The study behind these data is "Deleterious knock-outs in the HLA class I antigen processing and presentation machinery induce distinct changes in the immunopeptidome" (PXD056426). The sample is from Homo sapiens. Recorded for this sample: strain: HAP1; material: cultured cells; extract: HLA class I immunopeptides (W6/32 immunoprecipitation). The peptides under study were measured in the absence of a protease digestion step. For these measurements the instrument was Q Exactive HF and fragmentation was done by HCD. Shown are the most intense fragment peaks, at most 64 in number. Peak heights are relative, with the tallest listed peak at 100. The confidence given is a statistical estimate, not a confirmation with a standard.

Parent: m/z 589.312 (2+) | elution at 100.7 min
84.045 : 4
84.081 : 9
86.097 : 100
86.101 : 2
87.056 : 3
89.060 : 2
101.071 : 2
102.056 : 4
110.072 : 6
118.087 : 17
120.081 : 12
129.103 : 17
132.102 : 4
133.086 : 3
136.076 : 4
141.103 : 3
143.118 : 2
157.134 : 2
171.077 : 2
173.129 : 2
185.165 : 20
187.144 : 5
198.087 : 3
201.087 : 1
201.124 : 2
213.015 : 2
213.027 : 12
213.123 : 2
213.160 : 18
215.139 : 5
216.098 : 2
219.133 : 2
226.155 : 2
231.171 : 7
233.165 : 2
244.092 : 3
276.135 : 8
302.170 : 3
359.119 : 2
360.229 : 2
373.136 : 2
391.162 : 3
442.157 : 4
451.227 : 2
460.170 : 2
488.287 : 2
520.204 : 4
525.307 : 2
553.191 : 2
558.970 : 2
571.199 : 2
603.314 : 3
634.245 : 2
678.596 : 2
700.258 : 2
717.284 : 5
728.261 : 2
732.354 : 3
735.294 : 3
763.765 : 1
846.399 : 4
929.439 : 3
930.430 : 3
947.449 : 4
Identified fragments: y1 +V (118.087), y2 +L (231.171), b2 +VL (213.160), b3 +F (360.229), b4 +Q (488.287), b5 +D (603.314), b6 +E (732.354), b7 +N (846.399), b8 +T (947.449), b8-H2O (929.439), b8-NH3 (930.430), a2 (185.165), TL-CO internal (187.144), NT-H2O internal (198.087), TL internal (215.139), NT internal (216.098), QD internal (244.092), FQ internal (276.135), DEN internal (359.119), QDE internal (373.136), FQD internal (391.162), DENT internal (460.170), FQDE internal (520.204), imm E-H2O (84.045), imm L/I (86.097), imm N (87.056), imm Q (101.071), imm E (102.056), imm F (120.081)
First choice: VLFQDENTLV
Reliability: very high, 99%
Modified residues: none; Calculated monoisotopic mass: 1176.6027 Da; Intensity explained: 69%; Cleavages seen: 8 of 9; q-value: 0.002; Protein match: Denticleless protein homolog (DTL, Q9NZJ0); Residues: 222-231; Species: Homo sapiens; Neutral mass: 1176.609 Da; Order taken from the database: V1-L2